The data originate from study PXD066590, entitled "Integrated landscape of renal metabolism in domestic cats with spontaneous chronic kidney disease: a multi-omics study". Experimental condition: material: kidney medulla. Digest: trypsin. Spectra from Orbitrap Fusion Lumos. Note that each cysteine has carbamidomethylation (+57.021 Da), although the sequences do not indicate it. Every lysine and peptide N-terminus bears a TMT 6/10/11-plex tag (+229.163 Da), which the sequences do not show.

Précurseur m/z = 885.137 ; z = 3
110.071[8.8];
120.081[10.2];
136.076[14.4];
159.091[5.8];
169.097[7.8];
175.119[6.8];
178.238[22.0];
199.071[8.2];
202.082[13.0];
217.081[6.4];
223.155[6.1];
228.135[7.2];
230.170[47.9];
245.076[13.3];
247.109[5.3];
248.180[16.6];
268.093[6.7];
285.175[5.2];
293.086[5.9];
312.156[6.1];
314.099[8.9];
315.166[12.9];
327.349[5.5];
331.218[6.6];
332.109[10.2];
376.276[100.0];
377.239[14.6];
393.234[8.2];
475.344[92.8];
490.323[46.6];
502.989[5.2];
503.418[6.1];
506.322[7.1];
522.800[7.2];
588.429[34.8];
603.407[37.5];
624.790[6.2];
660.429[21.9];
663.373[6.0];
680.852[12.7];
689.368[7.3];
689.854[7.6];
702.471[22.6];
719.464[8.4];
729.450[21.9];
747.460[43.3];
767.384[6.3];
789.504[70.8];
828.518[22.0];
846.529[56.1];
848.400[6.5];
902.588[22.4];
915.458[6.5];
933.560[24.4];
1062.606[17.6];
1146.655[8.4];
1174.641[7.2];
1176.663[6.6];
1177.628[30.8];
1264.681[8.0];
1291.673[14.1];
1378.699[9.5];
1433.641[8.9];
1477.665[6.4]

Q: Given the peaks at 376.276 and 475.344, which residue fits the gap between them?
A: Subtraction gives 99.068, which matches the residue mass of valine (V) (99.068).

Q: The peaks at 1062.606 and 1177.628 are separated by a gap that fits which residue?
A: The distance between the peaks is 115.022, which fits the residue mass of aspartate (D), 115.027.

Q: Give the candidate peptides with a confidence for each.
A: FIIGSVSEDNSEDEISNLVK
Probability correct: 99%

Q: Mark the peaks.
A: y_1 (376.276); y_2 (475.344); y_5 (789.504); b_6 (846.529); whole tag (230.170); b_2 (490.323); b_5 (747.460); b_3 (603.407); y_3 (588.429); b_9 (1177.628); b_7 (933.560); y_4 (702.471); y_6 (902.588); b_6-H2O (828.518); b_4 (660.429); b_5-H2O (729.450); b_8 (1062.606); b_1 (377.239); b_10 (1291.673); int(ED) (245.076); int(NS) (202.082); int(ISN) (315.166); int(SED) (332.109); imm F (120.081); b_11 (1378.699); int(SED-H2O) (314.099); y_8 (1146.655); a_5 (719.464); int(SE-H2O) (199.071); int(NL) (228.135); int(SE) (217.081)

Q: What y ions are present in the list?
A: y1, y2, y3, y4, y5, y6 and y8.

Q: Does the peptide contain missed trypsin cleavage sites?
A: None were missed.

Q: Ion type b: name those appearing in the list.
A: b1, b2, b3, b4, b5, b6, b7, b8, b9, b10 and b11.

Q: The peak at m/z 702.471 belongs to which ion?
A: m/z 702.471 is identified as y_4, representing the last 4 residues (NLVK), charge 1+.